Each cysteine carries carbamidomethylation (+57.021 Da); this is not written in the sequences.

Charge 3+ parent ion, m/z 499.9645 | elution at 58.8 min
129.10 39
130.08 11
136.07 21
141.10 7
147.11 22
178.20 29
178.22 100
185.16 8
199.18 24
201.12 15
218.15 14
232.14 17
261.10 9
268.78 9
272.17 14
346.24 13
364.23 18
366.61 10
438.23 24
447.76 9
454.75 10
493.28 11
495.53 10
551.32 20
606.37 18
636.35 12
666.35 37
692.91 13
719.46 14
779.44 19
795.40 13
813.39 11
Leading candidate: IIHK[GG]IIDLGYAK 0.75 or LIHK[GG]IIDLGYAK 0.25
Observed mass: 1496.872 Da
Ion assignments (best match): 129.10 -> y1-H2O+, 130.08 -> y1-NH3+, 136.07 -> Imm-Y, 147.11 -> y1+, 199.18 -> a2+, 201.12 -> y2-NH3+, 218.15 -> y2+, 364.23 -> b3+, 438.23 -> y4+, 493.28 -> int. IHK[GG], 551.32 -> y5+, 606.37 -> b4+, 636.35 -> y10++, 666.35 -> y6+, 692.91 -> y11++, 719.46 -> b5+, 779.44 -> y7+

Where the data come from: The specimen is from Homo sapiens. Sample conditions: strain: HEK293T; material: cells; genotype: mysterin RZ finger mutant (H4509A) overexpression; extract: K-ε-GG ubiquitin remnant peptide enrichment. Proteolytic enzyme: trypsin. Which instrument and fragmentation? Orbitrap Fusion Lumos and HCD.